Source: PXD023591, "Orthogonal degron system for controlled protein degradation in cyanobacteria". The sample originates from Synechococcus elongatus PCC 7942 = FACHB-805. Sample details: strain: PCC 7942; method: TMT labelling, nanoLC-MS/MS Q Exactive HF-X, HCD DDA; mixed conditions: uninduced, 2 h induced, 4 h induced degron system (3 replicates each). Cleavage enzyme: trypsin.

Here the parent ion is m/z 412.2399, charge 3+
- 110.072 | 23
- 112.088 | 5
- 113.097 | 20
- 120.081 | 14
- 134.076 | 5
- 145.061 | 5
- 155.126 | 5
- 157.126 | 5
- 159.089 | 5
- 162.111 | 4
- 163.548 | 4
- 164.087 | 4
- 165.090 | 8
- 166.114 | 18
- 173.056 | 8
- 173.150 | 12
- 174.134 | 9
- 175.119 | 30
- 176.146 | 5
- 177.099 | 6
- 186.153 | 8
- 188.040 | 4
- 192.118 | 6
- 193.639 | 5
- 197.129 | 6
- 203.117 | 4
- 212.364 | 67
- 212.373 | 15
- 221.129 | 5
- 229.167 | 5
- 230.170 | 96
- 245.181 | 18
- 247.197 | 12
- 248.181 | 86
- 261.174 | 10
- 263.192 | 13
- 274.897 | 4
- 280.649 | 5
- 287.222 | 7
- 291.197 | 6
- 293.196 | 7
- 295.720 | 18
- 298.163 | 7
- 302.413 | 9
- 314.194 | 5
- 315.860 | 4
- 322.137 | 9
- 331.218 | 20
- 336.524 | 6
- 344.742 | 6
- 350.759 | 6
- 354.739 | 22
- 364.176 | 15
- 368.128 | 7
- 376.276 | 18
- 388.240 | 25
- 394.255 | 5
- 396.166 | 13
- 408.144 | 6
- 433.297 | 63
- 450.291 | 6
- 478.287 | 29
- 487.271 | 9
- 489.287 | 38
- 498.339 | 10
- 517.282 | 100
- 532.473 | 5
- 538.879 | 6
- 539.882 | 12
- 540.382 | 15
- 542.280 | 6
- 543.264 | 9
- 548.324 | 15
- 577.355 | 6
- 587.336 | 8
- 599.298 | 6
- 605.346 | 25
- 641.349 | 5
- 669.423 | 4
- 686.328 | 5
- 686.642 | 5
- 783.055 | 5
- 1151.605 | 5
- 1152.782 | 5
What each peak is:
376.276 y1 +K(tmt)
433.297 y2 +G
548.324 y3 +D
605.346 y4 +G
331.218 b1 +(tmt)-T
388.240 b2 +G
517.282 b3 +E
587.336 y4-H2O
489.287 a3
230.170 intact tag
What it could be:
  (tmt)-TGEIGDGK(tmt) | 0.99
Formula: C47[13C]8H93N11[15N]2O18
Backbone bonds with an ion: 7 of 7
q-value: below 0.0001
Species: Synechococcus elongatus